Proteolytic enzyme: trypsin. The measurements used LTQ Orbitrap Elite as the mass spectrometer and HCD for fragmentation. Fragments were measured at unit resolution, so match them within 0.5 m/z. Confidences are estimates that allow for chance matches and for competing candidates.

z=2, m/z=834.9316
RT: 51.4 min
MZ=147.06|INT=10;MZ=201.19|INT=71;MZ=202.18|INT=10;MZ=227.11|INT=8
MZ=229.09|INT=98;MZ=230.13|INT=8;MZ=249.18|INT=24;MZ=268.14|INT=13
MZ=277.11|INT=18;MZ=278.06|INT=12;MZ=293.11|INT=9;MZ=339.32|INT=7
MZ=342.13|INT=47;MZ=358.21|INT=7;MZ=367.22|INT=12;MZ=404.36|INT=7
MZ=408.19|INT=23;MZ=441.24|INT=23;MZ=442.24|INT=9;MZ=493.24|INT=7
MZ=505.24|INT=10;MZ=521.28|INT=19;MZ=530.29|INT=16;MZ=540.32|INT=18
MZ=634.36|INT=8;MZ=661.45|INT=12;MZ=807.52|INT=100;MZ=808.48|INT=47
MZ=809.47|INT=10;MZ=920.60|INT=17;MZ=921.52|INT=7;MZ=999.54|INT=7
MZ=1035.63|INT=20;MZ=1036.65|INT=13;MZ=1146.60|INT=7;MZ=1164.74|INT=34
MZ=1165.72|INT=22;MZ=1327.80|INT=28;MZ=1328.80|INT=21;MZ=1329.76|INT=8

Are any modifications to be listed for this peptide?
No.

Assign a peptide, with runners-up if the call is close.
DILYEDIPGIVYMK - 99%

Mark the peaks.
y7 = 807.52, b2 = 229.09, a2 = 201.19, b3 = 342.13, y7 isotope = 808.48, y10 = 1164.74, y11 = 1327.80, y3 = 441.24, y10 isotope = 1165.72, y11 isotope = 1328.80, y9 = 1035.63, y4 = 540.32, y8 = 920.60, y9 isotope = 1036.65, y1 = 147.06, b4 = 505.24, y3 isotope = 442.24, b5 = 634.36, y10-H2O = 1146.60, b9-NH3 = 999.54, y7(2+) = 404.36, y8 isotope = 921.52